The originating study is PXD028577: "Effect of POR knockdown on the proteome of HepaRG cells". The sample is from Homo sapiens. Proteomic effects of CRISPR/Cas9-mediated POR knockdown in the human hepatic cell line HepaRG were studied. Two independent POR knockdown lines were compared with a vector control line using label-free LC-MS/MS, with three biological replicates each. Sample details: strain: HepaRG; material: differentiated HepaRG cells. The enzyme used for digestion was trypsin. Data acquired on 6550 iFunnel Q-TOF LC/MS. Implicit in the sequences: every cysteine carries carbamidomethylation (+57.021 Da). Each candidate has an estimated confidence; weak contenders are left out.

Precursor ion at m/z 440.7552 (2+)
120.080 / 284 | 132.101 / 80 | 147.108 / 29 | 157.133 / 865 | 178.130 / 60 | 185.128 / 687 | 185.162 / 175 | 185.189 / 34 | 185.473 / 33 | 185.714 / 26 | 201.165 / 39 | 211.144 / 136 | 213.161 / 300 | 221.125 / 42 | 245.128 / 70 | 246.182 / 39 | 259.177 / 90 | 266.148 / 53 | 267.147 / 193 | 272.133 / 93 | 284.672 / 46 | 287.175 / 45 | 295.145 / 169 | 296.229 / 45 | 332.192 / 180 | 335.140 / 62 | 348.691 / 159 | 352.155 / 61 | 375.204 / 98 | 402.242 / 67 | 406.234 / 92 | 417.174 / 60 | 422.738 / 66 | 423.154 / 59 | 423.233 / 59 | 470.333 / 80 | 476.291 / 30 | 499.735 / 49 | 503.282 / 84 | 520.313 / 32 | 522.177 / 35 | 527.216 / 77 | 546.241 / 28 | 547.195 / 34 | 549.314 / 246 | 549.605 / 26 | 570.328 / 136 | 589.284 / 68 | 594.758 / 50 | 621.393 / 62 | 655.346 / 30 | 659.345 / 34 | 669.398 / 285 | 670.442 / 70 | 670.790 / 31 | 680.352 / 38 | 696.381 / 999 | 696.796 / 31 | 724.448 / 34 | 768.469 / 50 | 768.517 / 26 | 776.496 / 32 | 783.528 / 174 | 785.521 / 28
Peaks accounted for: 132.101 [y1], 402.242 [y3], 549.314 [y4], 696.381 [y5], 348.691 [y5 2+], 185.128 [b2], 332.192 [b3], 375.204 [b6 2+], 157.133 [a2], 267.147 [internal-FF-CO], 295.145 [internal-FF], 120.080 [imm F]
Ranked matches:
1) AIFFNRI (confidence 65%)
2) something unlisted (confidence 35%)
Observed mass: 879.496 Da